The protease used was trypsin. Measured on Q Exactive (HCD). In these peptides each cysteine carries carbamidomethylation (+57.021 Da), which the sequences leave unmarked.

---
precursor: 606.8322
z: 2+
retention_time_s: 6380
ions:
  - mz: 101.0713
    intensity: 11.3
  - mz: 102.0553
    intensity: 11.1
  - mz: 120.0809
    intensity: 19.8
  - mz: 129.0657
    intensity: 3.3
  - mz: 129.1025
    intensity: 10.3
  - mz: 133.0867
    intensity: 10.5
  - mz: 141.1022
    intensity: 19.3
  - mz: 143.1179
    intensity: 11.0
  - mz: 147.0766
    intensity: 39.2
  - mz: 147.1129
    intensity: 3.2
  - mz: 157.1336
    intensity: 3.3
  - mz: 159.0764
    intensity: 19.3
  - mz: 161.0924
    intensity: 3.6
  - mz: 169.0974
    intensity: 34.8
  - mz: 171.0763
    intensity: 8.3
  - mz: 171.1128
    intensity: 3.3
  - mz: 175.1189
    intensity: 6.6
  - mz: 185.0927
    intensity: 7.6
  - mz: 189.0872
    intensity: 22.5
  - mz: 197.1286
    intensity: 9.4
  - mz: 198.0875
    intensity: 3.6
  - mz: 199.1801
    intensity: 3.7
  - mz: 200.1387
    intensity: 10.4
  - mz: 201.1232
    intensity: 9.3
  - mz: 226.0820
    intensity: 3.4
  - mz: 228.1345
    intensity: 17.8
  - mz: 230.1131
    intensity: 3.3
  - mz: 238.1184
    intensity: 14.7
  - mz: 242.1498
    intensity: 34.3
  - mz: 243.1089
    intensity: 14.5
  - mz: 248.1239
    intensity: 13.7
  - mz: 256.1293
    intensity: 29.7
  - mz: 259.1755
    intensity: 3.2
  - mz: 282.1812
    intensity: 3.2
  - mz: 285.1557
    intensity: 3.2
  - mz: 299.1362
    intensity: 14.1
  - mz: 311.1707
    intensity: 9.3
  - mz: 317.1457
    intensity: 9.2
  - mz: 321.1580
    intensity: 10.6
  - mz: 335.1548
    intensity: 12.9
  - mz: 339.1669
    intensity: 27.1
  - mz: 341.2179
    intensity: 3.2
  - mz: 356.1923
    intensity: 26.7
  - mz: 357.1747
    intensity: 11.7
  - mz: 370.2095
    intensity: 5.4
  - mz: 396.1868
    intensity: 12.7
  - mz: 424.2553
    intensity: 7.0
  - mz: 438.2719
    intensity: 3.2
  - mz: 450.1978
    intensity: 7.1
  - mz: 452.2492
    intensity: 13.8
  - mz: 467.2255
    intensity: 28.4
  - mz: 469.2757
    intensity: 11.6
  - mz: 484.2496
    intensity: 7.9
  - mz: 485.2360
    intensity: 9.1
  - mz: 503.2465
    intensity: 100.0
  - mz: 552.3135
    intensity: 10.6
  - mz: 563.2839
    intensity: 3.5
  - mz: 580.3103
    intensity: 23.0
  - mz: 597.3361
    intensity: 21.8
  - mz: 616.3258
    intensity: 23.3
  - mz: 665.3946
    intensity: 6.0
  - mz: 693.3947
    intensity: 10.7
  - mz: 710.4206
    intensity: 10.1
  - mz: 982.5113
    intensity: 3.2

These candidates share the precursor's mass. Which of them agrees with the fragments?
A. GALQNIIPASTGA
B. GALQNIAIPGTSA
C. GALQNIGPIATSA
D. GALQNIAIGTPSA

GALQNIIPASTGA (A). b and y ions matched: 11 for A, 7 for B, 6 for C and 6 for D.

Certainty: firm, 99%
Explained peaks: 101.07 [a2] | 129.07 [b2] | 141.10 [internal PA-CO] | 147.08 [y2] | 159.08 [internal AS] | 161.09 [internal ST-CO] | 169.10 [internal PA] | 171.08 [internal ST-H2O] | 189.09 [internal ST] | 200.14 [internal NI-CO] | 228.13 [internal NI] | 230.11 [y3-H2O] | 238.12 [internal PAS-H2O] | 242.15 [b3] | 243.11 [internal QN] | 248.12 [y3] | 256.13 [internal PAS] | 282.18 [internal IPA] | 317.15 [y4-H2O] | 335.15 [y4] | 341.22 [internal NII] | 356.19 [internal LQN] | 357.17 [internal PAST] | 370.21 [b4] | 438.27 [internal NIIP] | 467.23 [b5-NH3] | 469.28 [internal LQNI] | 484.25 [b5] | 485.24 [y6-H2O] | 503.25 [y6] | 580.31 [b6-NH3] | 597.34 [b6] | 616.33 [y7] | 693.39 [b7-NH3] | 710.42 [b7]